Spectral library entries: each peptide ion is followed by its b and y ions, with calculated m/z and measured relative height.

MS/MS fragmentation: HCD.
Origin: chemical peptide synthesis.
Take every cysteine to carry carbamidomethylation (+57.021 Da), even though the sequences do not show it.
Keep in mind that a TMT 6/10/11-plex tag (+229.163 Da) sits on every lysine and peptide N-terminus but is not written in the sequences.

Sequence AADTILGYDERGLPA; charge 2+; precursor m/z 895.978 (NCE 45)
187.108 69 y2
300.192 2 y3
301.207 44 b1
372.244 20 b2
487.271 100 b3
513.314 16 y5
588.319 59 b4
642.357 47 y6
701.403 34 b5
757.384 3 y7
814.487 9 b6
871.509 12 b7
920.447 2 y8
977.469 4 y9
1034.572 1 b8
1090.553 5 y10
1149.599 3 b9
1203.637 2 y11
1304.684 5 y12
1419.711 2 y13

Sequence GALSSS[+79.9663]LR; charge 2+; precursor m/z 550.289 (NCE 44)
175.119 100 y1
287.192 14 b1
288.203 26 y2
358.229 38 b2
471.313 49 b3
558.345 48 b4
645.377 4 b5

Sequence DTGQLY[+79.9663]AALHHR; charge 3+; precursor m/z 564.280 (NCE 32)
175.119 44 y1
225.122 25 y3^2
281.664 22 y4^2
312.178 48 y2
317.183 18 y5^2
345.197 8 b1
352.701 15 y6^2
446.245 5 b2
449.237 51 y3
474.216 16 y7^2
503.266 24 b3
530.758 21 y8^2
562.321 39 y4
631.325 100 b4
633.358 42 y5
673.822 3 y11^2
690.332 10 b10^2
704.395 49 y6
744.409 62 b5
758.861 10 b11^2
947.425 29 y7
987.439 9 b6
1058.476 7 b7
1060.509 7 y8
1129.513 11 b8
1242.597 11 b9

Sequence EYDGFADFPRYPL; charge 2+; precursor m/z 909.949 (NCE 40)
229.155 54 y2
359.213 68 b1
392.218 10 y3
522.276 17 b2
548.319 7 y4
637.303 72 b3
645.372 26 y5
694.325 28 b4
714.343 9 b10^2
792.440 100 y6
841.393 23 b5
912.430 11 b6
1027.457 78 b7
1174.525 10 b8
1182.594 28 y10
1297.621 4 y11
1460.684 3 y12

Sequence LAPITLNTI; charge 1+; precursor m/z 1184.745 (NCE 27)
343.254 29 b1
347.193 2 y3
414.291 100 b2
460.277 1 y4
511.344 7 b3
561.324 4 y5
624.428 63 b4
725.476 54 b5
771.461 47 y7
838.560 59 b6
842.498 25 y8
952.603 42 b7
1053.651 34 b8